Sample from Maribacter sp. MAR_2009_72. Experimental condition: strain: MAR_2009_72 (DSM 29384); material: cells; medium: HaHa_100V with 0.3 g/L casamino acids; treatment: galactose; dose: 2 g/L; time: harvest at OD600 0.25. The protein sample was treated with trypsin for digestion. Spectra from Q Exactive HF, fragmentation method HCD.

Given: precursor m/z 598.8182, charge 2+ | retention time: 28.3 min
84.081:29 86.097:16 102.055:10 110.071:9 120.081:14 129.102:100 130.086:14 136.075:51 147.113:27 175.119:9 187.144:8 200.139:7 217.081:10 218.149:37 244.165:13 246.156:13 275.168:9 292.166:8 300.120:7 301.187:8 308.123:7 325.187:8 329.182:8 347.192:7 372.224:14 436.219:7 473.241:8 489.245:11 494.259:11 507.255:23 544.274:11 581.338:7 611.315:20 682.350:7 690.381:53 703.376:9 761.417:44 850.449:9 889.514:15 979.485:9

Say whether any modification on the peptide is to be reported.
None.

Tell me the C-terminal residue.
K (lysine).

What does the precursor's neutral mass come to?
Using (m/z − 1.00728) × 2, the mass is 1195.622 Da.

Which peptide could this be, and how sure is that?
SGYKAPVFEAK
Posterior probability: 0.99

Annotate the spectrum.
84.081 = immonium K-NH3; 102.055 = immonium E; 120.081 = immonium F; 129.102 = y1-H2O; 130.086 = y1-NH3; 136.075 = immonium Y; 147.113 = y1; 200.139 = y2-H2O; 218.149 = y2; 292.166 = int(YK); 308.123 = b3; 329.182 = y3-H2O; 347.192 = y3; 436.219 = b4; 473.241 = int(PVFE); 489.245 = b5-H2O; 494.259 = y4; 507.255 = b5; 544.274 = int(PVFEA); 690.381 = y6; 703.376 = b7; 761.417 = y7; 850.449 = b8; 889.514 = y8; 979.485 = b9

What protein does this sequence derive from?
Uncharacterized protein (SAMN05192545_0659, A0ABY0U4K9, Maribacter dokdonensis), residues 150 to 160; the same sequence is also encoded elsewhere (other genes: 1).

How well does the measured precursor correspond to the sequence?
The theoretical m/z is 598.8191, which gives an error of -1.6 ppm.

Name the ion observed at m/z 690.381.
The ion y6 accounts for m/z 690.381: the last 6 residues (PVFEAK), charge 1+.

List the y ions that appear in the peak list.
y1, y2, y3, y4, y6, y7 and y8.